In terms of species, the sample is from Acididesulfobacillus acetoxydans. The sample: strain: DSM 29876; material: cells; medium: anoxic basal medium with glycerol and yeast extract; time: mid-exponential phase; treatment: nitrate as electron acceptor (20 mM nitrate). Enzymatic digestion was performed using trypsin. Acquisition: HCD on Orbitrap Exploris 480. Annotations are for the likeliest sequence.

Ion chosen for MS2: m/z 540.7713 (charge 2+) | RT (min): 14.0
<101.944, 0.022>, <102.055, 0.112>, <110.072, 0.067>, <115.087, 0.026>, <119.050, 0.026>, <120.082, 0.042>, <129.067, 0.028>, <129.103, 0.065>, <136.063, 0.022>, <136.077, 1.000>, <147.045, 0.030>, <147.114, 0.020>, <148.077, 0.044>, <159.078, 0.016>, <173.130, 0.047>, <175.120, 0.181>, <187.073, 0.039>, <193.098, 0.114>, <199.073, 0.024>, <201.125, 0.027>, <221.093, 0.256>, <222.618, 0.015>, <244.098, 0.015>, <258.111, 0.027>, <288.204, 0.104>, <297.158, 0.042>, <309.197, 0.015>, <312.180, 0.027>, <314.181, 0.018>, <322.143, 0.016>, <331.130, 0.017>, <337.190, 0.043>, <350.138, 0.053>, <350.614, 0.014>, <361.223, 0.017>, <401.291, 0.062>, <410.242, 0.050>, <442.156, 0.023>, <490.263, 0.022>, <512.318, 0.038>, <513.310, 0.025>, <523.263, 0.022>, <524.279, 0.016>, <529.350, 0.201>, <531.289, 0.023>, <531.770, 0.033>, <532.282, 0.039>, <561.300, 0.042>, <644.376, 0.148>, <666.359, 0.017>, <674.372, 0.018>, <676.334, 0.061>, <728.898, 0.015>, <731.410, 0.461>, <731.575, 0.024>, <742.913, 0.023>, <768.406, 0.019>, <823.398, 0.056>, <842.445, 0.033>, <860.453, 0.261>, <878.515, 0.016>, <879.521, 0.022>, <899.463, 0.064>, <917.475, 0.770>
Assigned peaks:
102.055 → immonium E
136.077 → immonium Y
159.078 → internal GE-CO
175.120 → y1
187.073 → internal GE
193.098 → a2
221.093 → b2
288.204 → y2
314.181 → y5-NH3^2
322.143 → a3
350.138 → b3
401.291 → y3
512.318 → y4-NH3
529.350 → y4
531.770 → p-H2O^2
644.376 → y5
731.410 → y6
842.445 → y7-H2O
860.453 → y7
899.463 → y8-H2O
917.475 → y8
Likeliest peptide: YGESDQIIR [0.99]
Formula: C46H73N13O17
Monoisotopic mass: 1079.5247 Da
Matched intensity: 76%
Cleavages seen: 8 of 8
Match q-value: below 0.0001
Source protein: CRISPR-associated protein Cmr1 (DEACI_0434, A0A8S0Y046)
Position in protein: 191-199
Protein's organism: Acididesulfobacillus acetoxydans